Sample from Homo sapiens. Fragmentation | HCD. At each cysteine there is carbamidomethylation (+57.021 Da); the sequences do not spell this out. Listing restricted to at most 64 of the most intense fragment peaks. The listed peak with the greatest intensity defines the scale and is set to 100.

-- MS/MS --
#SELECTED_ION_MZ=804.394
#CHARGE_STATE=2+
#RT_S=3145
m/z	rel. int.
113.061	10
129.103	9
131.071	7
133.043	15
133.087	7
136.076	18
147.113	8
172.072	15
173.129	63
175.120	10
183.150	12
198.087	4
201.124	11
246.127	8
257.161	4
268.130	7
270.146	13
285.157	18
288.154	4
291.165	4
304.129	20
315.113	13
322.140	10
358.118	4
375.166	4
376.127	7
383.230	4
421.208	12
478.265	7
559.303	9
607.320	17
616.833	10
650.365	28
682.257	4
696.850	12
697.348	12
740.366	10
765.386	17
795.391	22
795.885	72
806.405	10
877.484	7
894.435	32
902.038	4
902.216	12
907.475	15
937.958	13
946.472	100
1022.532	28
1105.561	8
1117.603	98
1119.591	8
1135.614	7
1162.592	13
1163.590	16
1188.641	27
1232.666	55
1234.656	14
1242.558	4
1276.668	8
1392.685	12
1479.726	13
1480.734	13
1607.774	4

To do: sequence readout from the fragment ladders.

Precursor m/z 804.394, charge 2+, neutral mass 1606.773 Da.

y series, read from the C-terminus, starting from water plus a proton (19.018):
y1 175.120: +156.102 = R
y(n) 650.365: +475.245 = a gap that this step does not resolve
y(n) 765.386: +115.021 = D
y(n) 894.435: +129.049 = E
y(n) 1022.532: +128.097 = K
y(n) 1135.614: +113.082 = L/I
y(n) 1232.666: +97.052 = P
y(n) 1392.685: +160.019 = C(+57.02)
y(n) 1479.726: +87.041 = S
Delta (MH+ - last y): 128.05 = Q

So far the sequence reads QSCPLKED<gap 475.245>R, with masses in place of the unread parts. Mass does not tell L from I, so L stands for either.

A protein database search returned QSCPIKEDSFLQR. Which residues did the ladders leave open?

475.245 = SFLQ (calculated 475.243)
Whole peptide: calculated 1606.777 Da, measured 1606.773.

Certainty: confident
Assigned peaks:
immonium C(cam) 133.043
y1+ 175.120
b2-H2O+ 198.087
b3-H2O+ 358.118
b3+ 376.127
y9-H2O++ 559.303
y10++ 616.833
y5+ 650.365
y11++ 696.850
y11++ M+1 697.348
y12++ 740.366
y6+ 765.386
precursor-H2O++ 795.391
precursor-NH3++ 795.885
y7+ 894.435
y8+ 1022.532
y9-H2O+ 1117.603
y9+ 1135.614
y10+ 1232.666
y11+ 1392.685
y12+ 1479.726
y12+ M+1 1480.734
precursor+ 1607.774